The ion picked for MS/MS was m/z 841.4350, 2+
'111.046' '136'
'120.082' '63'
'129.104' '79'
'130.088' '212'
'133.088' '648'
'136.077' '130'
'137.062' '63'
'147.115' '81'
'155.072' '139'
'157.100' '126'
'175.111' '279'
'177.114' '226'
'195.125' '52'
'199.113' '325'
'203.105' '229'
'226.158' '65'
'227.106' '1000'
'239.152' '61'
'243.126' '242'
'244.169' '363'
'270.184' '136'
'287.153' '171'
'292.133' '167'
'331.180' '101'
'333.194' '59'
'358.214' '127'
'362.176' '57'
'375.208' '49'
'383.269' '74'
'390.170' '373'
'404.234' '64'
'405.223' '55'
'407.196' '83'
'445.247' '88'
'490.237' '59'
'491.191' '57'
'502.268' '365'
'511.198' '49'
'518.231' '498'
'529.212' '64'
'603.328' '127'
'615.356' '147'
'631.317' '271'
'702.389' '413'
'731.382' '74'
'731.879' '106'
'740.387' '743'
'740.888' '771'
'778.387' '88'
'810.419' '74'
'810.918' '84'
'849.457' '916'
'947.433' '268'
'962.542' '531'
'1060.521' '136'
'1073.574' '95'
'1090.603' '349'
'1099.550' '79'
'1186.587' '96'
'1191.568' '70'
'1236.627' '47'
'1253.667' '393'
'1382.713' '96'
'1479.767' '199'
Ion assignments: 120.082 [immonium F]; 129.104 [y1-H2O]; 130.088 [y1-NH3]; 136.077 [immonium Y]; 147.115 [y1]; 175.111 [a2]; 203.105 [b2]; 226.158 [y2-H2O]; 227.106 [internal-PE]; 244.169 [y2]; 292.133 [internal-YQ]; 358.214 [y3]; 390.170 [internal-PEY]; 445.247 [y4]; 502.268 [y5]; 518.231 [internal-PEYQ]; 615.356 [y6]; 631.317 [internal-PEYQI]; 702.389 [y7]; 731.382 [y13-H2O^2]; 731.879 [y13-NH3^2]; 740.387 [y13^2]; 740.888 [y13^2 isotope]; 778.387 [internal-PEYQIF]; 849.457 [y8]; 962.542 [y9]; 1073.574 [y10-NH3]; 1090.603 [y10]; 1253.667 [y11]; 1382.713 [y12]; 1479.767 [y13]
Candidate sequences:
1. TTPEYQIFSLGSNPK, probability 0.99
Mods: none; Elemental formula: C76H116N18O25; Theoretical neutral mass: 1680.8359 Da; Precursor mass error: +11.6 ppm; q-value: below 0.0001; Residues whose order the peaks leave open: none

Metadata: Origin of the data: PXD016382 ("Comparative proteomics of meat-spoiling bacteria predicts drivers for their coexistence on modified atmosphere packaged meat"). Experimental condition: material: bacterial cells; medium: meat simulation medium; time: exponential growth phase. The peptides result from digestion with trypsin. Acquisition details: instrument Q Exactive HF-X, fragmentation HCD.